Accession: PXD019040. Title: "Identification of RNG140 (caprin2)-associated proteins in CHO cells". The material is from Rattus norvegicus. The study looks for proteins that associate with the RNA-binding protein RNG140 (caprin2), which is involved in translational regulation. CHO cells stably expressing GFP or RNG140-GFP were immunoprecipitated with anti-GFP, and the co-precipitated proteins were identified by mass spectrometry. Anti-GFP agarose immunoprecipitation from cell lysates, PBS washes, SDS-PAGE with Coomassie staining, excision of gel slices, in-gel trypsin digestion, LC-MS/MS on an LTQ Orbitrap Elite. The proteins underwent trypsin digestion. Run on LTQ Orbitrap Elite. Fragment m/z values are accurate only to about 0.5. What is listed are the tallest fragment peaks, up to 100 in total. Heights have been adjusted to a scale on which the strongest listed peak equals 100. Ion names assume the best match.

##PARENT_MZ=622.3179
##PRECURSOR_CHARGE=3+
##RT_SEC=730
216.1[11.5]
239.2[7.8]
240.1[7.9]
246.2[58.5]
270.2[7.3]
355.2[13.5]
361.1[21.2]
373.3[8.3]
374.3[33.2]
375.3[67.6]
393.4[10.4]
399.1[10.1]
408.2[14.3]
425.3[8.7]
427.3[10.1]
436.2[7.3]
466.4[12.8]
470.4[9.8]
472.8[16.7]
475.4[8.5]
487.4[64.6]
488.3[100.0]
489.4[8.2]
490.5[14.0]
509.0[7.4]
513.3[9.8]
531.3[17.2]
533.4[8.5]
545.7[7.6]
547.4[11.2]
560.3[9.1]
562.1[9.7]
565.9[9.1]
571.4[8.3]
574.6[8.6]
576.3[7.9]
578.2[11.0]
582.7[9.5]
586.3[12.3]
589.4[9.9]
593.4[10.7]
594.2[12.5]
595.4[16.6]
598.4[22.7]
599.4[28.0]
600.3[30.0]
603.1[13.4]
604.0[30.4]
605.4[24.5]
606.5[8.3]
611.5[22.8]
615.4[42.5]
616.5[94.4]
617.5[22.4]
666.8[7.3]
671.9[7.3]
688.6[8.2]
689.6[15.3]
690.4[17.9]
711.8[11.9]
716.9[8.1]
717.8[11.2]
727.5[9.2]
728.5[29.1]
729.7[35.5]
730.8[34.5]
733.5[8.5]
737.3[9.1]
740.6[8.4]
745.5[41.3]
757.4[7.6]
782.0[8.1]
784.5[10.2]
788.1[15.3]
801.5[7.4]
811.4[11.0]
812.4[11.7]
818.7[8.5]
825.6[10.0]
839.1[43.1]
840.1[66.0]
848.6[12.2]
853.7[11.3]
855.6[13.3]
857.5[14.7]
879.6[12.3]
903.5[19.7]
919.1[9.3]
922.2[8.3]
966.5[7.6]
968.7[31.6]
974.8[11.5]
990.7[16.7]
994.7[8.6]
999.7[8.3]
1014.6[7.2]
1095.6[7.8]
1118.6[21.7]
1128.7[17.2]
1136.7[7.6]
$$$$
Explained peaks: 240.1: a(3), 246.2: y(2), 355.2: b(4), 375.3: y(3), 488.3: y(4), 489.4: y(4) isotope, 513.3: b(6), 599.4: y(5)-17, 600.3: b(7), 689.6: b(14)^2+, 801.5: b(16)-18^2+, 857.5: y(7), 1136.7: b(12)
Best candidate: GLPSASSGTYSQLQLQ[Deamidated]AR, 85%; else GLPSASSGTYSQLQ[Deamidated]LQAR, 10%
Same sequence; the site is what is uncertain.
Mods: deamidation on Q16; Elemental formula: C79H129N23O29; Precursor mass error: -0.4 ppm; Explained intensity: 21%; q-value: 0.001; Protein match: Caprin family member 2 (Caprin2, A0ABK0M449); Taxon: Rattus norvegicus; Precursor neutral mass: 1863.932 Da; Residues whose order the peaks leave open: G1-S4, A5-S6, G8-S11, L13-Q14, A17-R18